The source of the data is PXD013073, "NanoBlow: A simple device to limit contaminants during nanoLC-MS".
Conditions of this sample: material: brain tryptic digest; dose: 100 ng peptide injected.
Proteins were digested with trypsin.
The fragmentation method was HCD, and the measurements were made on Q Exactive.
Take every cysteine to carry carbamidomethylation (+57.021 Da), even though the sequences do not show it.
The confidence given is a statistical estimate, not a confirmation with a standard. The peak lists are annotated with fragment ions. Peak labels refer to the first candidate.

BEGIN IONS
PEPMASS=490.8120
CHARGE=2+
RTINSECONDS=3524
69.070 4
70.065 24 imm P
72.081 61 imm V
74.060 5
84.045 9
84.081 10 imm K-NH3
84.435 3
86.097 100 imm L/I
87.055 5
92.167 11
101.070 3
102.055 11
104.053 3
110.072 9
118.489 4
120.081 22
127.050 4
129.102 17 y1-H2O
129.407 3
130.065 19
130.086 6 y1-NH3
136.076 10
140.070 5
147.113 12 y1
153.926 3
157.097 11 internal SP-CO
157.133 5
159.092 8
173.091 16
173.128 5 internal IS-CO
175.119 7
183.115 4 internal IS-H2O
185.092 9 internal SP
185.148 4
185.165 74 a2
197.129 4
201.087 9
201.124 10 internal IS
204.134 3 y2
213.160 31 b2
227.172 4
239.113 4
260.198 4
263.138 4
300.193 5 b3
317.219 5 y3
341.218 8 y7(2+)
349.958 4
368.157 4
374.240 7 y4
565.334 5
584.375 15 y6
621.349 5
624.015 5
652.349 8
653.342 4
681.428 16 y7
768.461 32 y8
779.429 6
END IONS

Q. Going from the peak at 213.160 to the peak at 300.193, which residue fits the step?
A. Gap of 87.033 observed, consistent with residue mass 87.032 for serine (S).

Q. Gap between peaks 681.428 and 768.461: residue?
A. Gap: 87.033 | Match: serine (S) | Residue mass: 87.032

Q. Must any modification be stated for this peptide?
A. No, there is none to report.

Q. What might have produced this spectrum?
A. VISPPLGLGK
Reliability: confident, 99%
Other candidates: -